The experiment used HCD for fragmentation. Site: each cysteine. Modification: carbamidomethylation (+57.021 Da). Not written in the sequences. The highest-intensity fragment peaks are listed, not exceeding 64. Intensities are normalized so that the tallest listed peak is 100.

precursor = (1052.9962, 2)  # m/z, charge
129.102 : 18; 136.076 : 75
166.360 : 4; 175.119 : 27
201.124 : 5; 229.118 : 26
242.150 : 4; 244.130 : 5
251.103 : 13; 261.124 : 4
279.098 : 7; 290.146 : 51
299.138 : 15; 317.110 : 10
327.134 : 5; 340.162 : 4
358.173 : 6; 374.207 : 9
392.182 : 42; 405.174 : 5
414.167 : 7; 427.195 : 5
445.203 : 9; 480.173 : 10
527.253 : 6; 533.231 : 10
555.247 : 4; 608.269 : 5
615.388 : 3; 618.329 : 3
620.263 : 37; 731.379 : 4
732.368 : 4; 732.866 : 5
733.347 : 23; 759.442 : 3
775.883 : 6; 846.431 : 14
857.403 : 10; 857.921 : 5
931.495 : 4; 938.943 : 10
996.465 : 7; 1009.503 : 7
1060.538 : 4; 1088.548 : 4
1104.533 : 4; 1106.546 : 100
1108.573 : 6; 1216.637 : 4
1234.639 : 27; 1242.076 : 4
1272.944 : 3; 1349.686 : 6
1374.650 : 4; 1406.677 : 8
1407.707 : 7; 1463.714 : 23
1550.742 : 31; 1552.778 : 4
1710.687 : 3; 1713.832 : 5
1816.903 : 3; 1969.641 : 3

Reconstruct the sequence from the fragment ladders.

A neutral mass of 2103.978 Da follows from the precursor at m/z 1052.9962 with charge 2+.

y series, read from the C-terminus, beginning at water plus a proton (19.018):
y1 175.119: +156.101 = R
y2 290.146: +115.027 = D
y3 405.174: +115.028 = D
y? 533.231: +128.057 = possibly Q, or A + G
y? 620.263: +87.032 = S
y? 733.347: +113.084 = L/I
y? 846.431: +113.084 = L/I
y? 1009.503: +163.072 = Y
y? 1106.546: +97.043 = P
y? 1234.639: +128.093 = K
y? 1349.686: +115.047 = D
y? 1463.714: +114.028 = perhaps N, or G + G
y? 1550.742: +87.028 = S
From the final y ion to the full peptide (MH+): 554.24 = residues not identified by this step

We read the b series from the N-terminus, starting from a proton (1.007):
b2 229.118: +228.111 = possibly D + L/I, or E + V, or M + P
b3 392.182: +163.064 = Y
b4 555.247: +163.065 = Y

Result: <228.111>YYS<114.028>DKPYLLS<128.057>DDR, incomplete where a mass is shown. I and L are not distinguished.

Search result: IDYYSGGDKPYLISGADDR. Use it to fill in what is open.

228.111: ID, 228.111 by calculation
114.028: GG, 114.043 by calculation
128.057: GA, 128.059 by calculation
Calculated mass 2103.975 Da; observed 2103.978 Da.

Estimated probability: 99%
Assignments: 175.12 y1 | 290.15 y2 | 405.17 y3 | 533.23 y5 | 620.26 y6 | 733.35 y7 | 846.43 y8 | 1009.50 y9 | 1106.55 y10 | 1234.64 y11 | 1349.69 y12 | 1406.68 y13 | 1463.71 y14 | 732.37 y14^2 | 1550.74 y15 | 775.88 y15^2 | 1713.83 y16 | 857.40 y16^2 | 938.94 y17^2 | 996.47 y18^2 | 229.12 b2 | 392.18 b3 | 555.25 b4 | 1088.55 y10-H2O | 1216.64 y11-H2O | 201.12 a2 | 527.25 a4 | 244.13 int DK | 251.10 int YS | 261.12 int PY | 279.10 int DY | 299.14 int YY-CO | 317.11 int SGGD | 327.13 int YY | 358.17 int GGDK | 374.21 int PYL | 414.17 int YYS | 136.08 Y immonium | 732.87 y14^2 isotope